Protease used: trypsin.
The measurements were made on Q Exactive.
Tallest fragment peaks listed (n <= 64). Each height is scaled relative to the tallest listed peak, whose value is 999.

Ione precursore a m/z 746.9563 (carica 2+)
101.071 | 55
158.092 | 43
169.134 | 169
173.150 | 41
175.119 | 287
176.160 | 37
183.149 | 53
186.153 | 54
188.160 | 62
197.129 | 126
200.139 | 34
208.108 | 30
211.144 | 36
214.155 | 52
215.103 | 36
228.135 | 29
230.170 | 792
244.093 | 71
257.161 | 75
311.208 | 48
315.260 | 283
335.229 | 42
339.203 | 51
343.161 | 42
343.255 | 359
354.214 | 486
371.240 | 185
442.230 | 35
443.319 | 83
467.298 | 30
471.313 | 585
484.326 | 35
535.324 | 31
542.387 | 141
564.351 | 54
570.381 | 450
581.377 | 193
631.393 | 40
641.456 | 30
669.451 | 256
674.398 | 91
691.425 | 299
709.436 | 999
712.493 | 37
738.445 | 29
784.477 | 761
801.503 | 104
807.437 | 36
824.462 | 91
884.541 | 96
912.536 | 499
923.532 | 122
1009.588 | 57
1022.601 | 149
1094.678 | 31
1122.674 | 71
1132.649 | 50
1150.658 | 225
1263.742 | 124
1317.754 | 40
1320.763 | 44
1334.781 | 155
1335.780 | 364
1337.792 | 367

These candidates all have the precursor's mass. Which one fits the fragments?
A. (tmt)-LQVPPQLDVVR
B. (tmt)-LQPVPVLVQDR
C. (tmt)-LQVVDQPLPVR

The answer is C. Ion types: b and y; matched: 7 for A, 5 for B and 17 for C.

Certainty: near certain, 99%
Fragment matches: y6 (709.436), whole tag (230.170), b5 (784.477), b2 (471.313), b6 (912.536), y3-NH3 (354.214), b3 (570.381), b1 (343.255), y1 (175.119), a1 (315.260), b4 (669.451), y10 (1150.658), y5 (581.377), y3 (371.240), int PV-CO (169.134), y9 (1022.601), a3 (542.387), int PV (197.129), y8 (923.532), a6 (884.541), y7 (824.462), a2 (443.319), y2-NH3 (257.161), b8 (1122.674), int DQ (244.093), b7 (1009.588), imm. Q (101.071), y5-NH3 (564.351), int PL-CO (183.149), int QPL (339.203), y10-H2O (1132.649), y1-NH3 (158.092), int VDQ (343.161), int VD (215.103), y7-NH3 (807.437), int PL (211.144), y4 (484.326), int QVVD (442.230), int QV-CO (200.139), a8 (1094.678), a4 (641.456), y4-NH3 (467.298), p-NH3(2+) (738.445), int QV (228.135)